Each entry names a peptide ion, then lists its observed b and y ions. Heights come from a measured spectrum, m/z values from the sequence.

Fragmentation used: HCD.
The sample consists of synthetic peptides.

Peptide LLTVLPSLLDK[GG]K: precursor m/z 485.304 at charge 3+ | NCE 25
147.113 4 y(1)
195.129 3 y(2)++
227.175 52 b(2)
309.184 15 y(4)++
328.223 9 b(3)
365.727 7 y(5)++
389.251 25 y(2)
427.292 15 b(4)
457.769 97 y(7)++
504.278 59 y(3)
514.311 63 y(8)++
540.376 20 b(5)
563.845 4 y(9)++
614.369 28 y(10)++
617.362 69 y(4)
637.428 2 b(6)
670.911 6 y(11)++
724.460 14 b(7)
730.446 16 y(5)
817.478 16 y(6)
837.544 4 b(8)
914.531 100 y(7)
1027.615 18 y(8)

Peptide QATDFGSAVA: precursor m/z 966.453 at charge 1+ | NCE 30
200.103 60 b(2)
301.151 35 b(3)
416.178 95 b(4)
563.246 65 b(5)
707.299 51 b(7)
778.337 100 b(8)
877.405 35 b(9)

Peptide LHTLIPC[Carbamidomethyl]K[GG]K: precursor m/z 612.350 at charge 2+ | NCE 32
147.113 8 y(1)
251.150 64 b(2)
352.198 16 b(3)
389.251 10 y(2)
465.282 7 b(4)
549.281 5 y(3)
555.808 15 y(8)++
578.366 7 b(5)
646.334 100 y(4)
759.418 13 y(5)
872.502 14 y(6)
973.550 37 y(7)

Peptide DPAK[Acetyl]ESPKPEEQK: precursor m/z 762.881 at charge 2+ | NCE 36
147.113 13 y(1)
213.087 32 b(2)
275.171 12 y(2)
284.124 33 b(3)
404.214 8 y(3)
454.230 36 b(4)
583.272 20 b(5)
621.322 14 y(10)++
630.309 100 y(5)
656.841 7 y(11)++
670.304 12 b(6)
705.367 29 y(12)++
758.404 10 y(6)
855.457 40 y(7)
942.489 44 y(8)
1071.532 33 y(9)
1241.637 20 y(10)
1250.590 3 b(11)
1312.674 12 y(11)

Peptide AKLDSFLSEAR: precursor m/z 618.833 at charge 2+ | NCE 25
175.119 4 y(1)
200.139 64 b(2)
246.156 22 y(2)
313.223 18 b(3)
375.199 4 y(3)
428.250 20 b(4)
462.231 16 y(4)
515.282 4 b(5)
575.315 18 y(5)
583.314 27 y(10)++
662.351 7 b(6)
722.383 16 y(6)
775.435 7 b(7)
809.415 33 y(7)
862.467 1 b(8)
924.442 58 y(8)
991.509 8 b(9)
1037.526 100 y(9)
1062.547 1 b(10)

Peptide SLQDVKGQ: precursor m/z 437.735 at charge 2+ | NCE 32
147.076 10 y(1)
201.123 52 b(2)
204.098 14 y(2)
332.193 100 y(3)
431.261 45 y(4)
546.288 56 y(5)
674.347 42 y(6)

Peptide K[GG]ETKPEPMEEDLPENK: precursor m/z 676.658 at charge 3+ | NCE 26
147.113 7 y(1)
244.129 7 y(4)++
261.156 33 y(2)
349.695 2 b(5)++
372.188 22 b(2)
390.198 5 y(3)
414.217 17 b(6)++
422.706 2 y(7)++
462.743 33 b(7)++
473.235 10 b(3)
487.251 100 y(4)
528.263 44 b(8)++
592.784 54 b(9)++
600.335 44 y(5)
601.274 90 y(10)++
657.306 29 b(10)++
698.383 3 b(5)
714.322 20 y(12)++
714.819 100 b(11)++
771.361 50 b(12)++
778.369 6 y(13)++
819.888 7 b(13)++
827.426 67 b(6)
828.893 41 y(14)++
844.405 51 y(7)
884.409 21 b(14)++
893.414 13 y(15)++
941.430 8 b(15)++
973.447 57 y(8)
1055.519 13 b(8)
1104.488 17 y(9)
1184.562 7 b(9)
1201.541 20 y(10)
1313.604 2 b(10)
1330.583 1 y(11)
1427.636 5 y(12)
1428.631 7 b(11)
1541.715 6 b(12)